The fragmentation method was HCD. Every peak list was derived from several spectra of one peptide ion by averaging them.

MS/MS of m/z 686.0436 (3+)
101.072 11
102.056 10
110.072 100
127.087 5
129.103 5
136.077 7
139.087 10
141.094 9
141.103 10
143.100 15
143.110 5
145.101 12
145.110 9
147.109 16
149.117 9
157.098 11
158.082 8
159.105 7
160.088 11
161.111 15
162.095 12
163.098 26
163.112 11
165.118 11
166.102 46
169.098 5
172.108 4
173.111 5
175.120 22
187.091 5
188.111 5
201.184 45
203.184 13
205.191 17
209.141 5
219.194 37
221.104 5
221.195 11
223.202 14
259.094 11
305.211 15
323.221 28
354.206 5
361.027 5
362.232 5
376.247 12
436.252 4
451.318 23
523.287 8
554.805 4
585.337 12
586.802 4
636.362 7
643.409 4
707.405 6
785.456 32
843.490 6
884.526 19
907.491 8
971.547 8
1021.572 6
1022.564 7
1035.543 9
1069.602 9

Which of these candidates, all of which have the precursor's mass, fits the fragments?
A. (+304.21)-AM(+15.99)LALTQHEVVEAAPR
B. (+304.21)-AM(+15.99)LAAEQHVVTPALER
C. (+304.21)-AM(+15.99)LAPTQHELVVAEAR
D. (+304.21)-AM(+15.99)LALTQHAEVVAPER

Candidate B.

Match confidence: 0.99
Annotation:
  101.072 imm(Q)
  102.056 imm(E)
  110.072 imm(H)
  175.120 y_1
  305.211 whole tag
  376.247 b_1
  523.287 b_2
  585.337 y_5
  586.802 b_8 2+
  636.362 b_3
  643.409 b_4-CH4SO
  707.405 b_4
  785.456 y_7
  843.490 b_6-CH4SO
  884.526 y_8
  907.491 b_6
  971.547 b_7-CH4SO
  1021.572 y_9
  1022.564 y_9 M+1
  1035.543 b_7